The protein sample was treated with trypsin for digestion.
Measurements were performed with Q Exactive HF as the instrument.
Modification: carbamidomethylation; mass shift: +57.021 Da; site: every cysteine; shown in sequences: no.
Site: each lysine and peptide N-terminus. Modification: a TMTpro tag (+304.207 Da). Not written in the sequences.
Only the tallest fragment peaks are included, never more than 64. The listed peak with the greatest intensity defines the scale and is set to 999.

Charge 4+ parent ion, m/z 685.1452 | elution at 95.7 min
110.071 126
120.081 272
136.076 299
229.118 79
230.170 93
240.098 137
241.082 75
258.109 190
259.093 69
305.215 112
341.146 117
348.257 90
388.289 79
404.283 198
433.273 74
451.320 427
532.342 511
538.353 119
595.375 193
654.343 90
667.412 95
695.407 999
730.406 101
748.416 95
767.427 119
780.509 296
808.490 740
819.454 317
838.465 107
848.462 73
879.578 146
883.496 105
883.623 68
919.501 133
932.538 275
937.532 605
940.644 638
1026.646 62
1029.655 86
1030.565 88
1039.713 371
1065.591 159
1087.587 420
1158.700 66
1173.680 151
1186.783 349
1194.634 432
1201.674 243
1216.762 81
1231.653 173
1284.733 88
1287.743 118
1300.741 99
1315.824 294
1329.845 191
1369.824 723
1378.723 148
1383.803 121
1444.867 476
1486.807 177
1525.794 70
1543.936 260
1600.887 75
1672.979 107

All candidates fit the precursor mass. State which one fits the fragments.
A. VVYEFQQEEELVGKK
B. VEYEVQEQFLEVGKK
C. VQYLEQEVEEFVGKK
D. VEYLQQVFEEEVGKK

C

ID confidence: confident, 99%
Annotated peaks:
120.081	imm F
136.076	imm Y
229.118	int EV
240.098	int EQ-H2O
241.082	int EE-H2O
258.109	int EQ
259.093	int EE
305.215	cleaved tag
404.283	b1+
451.320	y1+
532.342	b2+
667.412	a3+
695.407	b3+
808.490	b4+
883.623	y2+
937.532	b5+
940.644	y3+
1039.713	y4+
1065.591	b6+
1186.783	y5+
1194.634	b7+
1315.824	y6+
1444.867	y7+
1543.936	y8+
1672.979	y9+